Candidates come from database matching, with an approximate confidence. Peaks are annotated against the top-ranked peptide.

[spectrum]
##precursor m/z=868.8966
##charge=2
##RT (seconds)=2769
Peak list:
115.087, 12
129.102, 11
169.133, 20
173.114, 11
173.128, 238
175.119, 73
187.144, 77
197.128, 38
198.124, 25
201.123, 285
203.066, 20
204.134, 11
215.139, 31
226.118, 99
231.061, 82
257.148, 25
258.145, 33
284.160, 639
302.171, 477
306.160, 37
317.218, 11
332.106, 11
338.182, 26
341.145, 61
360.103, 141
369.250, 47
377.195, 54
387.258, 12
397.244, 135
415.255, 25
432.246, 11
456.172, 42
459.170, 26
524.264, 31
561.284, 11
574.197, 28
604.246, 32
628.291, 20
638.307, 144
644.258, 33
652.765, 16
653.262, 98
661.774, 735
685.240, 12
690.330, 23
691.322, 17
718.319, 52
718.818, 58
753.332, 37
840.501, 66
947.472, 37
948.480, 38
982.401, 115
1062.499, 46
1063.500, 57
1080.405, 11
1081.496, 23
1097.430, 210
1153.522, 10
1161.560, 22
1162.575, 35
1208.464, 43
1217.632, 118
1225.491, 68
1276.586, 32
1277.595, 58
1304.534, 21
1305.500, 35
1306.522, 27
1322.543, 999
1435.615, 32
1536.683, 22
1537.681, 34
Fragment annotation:
- a2, 173.128
- y1, 175.119
- int(IT-CO), 187.144
- int(IT-H2O), 197.128
- int(PQ-CO), 198.124
- b2, 201.123
- int(DD-CO), 203.066
- int(IT), 215.139
- int(PQ), 226.118
- int(DD), 231.061
- b3-H2O, 284.160
- b3, 302.171
- y2, 306.160
- int(PQD), 341.145
- y3, 377.195
- a4, 387.258
- b4-H2O, 397.244
- b4, 415.255
- int(PQDD), 456.172
- y4, 524.264
- y10-H2O++, 604.246
- y5, 638.307
- y11-H2O++, 652.765
- y11-NH3++, 653.262
- y11++, 661.774
- int(PQDDND), 685.240
- y12++, 718.319
- y12++ 13C, 718.818
- y6, 753.332
- y8, 982.401
- y9-NH3, 1080.405
- y9, 1097.430
- y10-NH3, 1208.464
- y10, 1225.491
- y11-H2O, 1304.534
- y11-NH3, 1305.500
- y11, 1322.543
- y12, 1435.615
- y13, 1536.683
- y13 13C, 1537.681
Proposed peptide: SITLPQDDNDNFAMR (0.99)
Modified residues: none
Elemental formula: C72H113N21O27S
Monoisotopic mass: 1735.7835 Da
Precursor error: -2.8 ppm
Bonds covered: 12 of 14
Protein match: FAD-dependent oxidoreductase domain-containing protein 2 (FOXRED2, Q8IWF2)
Residues: 315-329
Species: Homo sapiens
Neutral mass: 1735.779 Da
Residues whose order the peaks leave open: S1-I2, D8-N9

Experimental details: Organism of origin: Homo sapiens. The method of fragmentation was HCD.